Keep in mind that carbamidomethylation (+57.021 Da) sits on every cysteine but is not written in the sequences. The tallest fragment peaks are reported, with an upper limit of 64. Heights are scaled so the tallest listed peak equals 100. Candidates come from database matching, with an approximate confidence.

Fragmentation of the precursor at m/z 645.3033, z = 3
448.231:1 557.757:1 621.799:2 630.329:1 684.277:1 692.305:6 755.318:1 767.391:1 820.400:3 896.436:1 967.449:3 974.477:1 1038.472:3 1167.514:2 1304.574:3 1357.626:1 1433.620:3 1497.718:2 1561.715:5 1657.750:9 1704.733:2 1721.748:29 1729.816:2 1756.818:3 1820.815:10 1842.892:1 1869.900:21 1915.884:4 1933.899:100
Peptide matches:
1) LVCKEHEAM(ox)KDELCR, probability 99%
Elemental formula: C78H132N24O27S3 | Mass error: +1.3 ppm | Intensity explained: 86% | Protein: Microfibrillar-associated protein 5 (MFAP5, Q13361) | Residues: 127-141 | Protein's organism: Homo sapiens | Observed mass: 1932.888 Da | Order not fixed by the main ion series: A8-M9, L13-R15
Matched peaks:
  448.231 y3
  557.757 b9(2+)
  621.799 b10(2+)
  630.329 b5
  692.305 y5
  767.391 b6
  820.400 y6
  896.436 b7
  967.449 precursor(2+)
  974.477 y8-CH4SO
  1038.472 y8
  1167.514 y9
  1304.574 y10
  1357.626 b11
  1433.620 y11
  1497.718 y12-CH4SO
  1561.715 y12
  1657.750 y13-CH4SO
  1704.733 y13-NH3
  1721.748 y13
  1756.818 y14-CH4SO
  1820.815 y14
  1933.899 precursor

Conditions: organism=Homo sapiens. The digesting enzyme was trypsin. Spectra were acquired on timsTOF Pro. The software merged each recognised isotope cluster into one peak at charge 1.